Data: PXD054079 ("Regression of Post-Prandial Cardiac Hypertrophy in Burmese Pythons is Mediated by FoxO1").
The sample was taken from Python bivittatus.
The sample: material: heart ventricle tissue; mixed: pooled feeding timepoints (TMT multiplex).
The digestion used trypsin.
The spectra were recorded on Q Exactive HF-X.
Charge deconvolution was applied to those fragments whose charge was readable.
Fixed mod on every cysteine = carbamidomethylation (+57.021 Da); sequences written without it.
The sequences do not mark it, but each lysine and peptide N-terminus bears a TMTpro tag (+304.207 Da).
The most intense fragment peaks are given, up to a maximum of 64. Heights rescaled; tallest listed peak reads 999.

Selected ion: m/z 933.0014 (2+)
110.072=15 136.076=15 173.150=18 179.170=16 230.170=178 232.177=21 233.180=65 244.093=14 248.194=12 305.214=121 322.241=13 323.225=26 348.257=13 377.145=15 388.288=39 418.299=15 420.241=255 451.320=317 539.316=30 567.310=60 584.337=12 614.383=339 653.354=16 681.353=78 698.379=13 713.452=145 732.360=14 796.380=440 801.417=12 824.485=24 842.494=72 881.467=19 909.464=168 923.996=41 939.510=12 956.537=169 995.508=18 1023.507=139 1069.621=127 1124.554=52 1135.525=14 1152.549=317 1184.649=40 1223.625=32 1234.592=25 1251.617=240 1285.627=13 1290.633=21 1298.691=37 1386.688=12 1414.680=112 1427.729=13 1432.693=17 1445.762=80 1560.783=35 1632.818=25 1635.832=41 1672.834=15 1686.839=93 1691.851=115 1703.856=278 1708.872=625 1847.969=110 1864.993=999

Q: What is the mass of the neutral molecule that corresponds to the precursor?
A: A neutral mass of 1863.988 Da follows from (m/z − 1.00728) × 2.

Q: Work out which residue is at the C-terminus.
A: Residue: lysine (K).

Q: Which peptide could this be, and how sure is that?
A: DFNDINEVYK (confidence 0.99)

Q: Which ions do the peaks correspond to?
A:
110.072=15[unknown] 136.076=15[Imm-Y] 173.150=18[unknown] 179.170=16[unknown] 230.170=178[unknown] 232.177=21[unknown] 233.180=65[unknown] 244.093=14[internal-NE] 248.194=12[unknown] 305.214=121[tag ion] 322.241=13[unknown] 323.225=26[unknown] 348.257=13[unknown] 377.145=15[internal-FND] 388.288=39[unknown] 418.299=15[unknown] 420.241=255[b1] 451.320=317[y1] 539.316=30[a2] 567.310=60[b2] 584.337=12[unknown] 614.383=339[y2] 653.354=16[a3] 681.353=78[b3] 698.379=13[unknown] 713.452=145[y3] 732.360=14[unknown] 796.380=440[b4] 801.417=12[unknown] 824.485=24[y4-H2O] 842.494=72[y4] 881.467=19[a5] 909.464=168[b5] 923.996=41[p-H2O²⁺] 939.510=12[y5-NH3] 956.537=169[y5] 995.508=18[a6] 1023.507=139[b6] 1069.621=127[y6] 1124.554=52[a7] 1135.525=14[b7-NH3] 1152.549=317[b7] 1184.649=40[y7] 1223.625=32[a8] 1234.592=25[b8-NH3] 1251.617=240[b8] 1285.627=13[unknown] 1290.633=21[unknown] 1298.691=37[y8] 1386.688=12[a9] 1414.680=112[b9] 1427.729=13[unknown] 1432.693=17[unknown] 1445.762=80[y9] 1560.783=35[unknown] 1632.818=25[unknown] 1635.832=41[unknown] 1672.834=15[unknown] 1686.839=93[unknown] 1691.851=115[unknown] 1703.856=278[unknown] 1708.872=625[unknown] 1847.969=110[unknown] 1864.993=999[p]

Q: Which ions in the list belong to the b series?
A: b1, b2, b3, b4, b5, b6, b7, b8 and b9.

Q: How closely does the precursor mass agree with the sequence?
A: The mass error is +1.0 ppm, as the calculated m/z is 933.0005.

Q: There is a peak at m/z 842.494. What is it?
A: At m/z 842.494 the ion is y4, which denotes the last 4 residues (EVYK), charge 1+.

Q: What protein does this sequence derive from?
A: 2-iminobutanoate/2-iminopropanoate deaminase (RIDA, A0A9F2QW89), residues 88 to 97.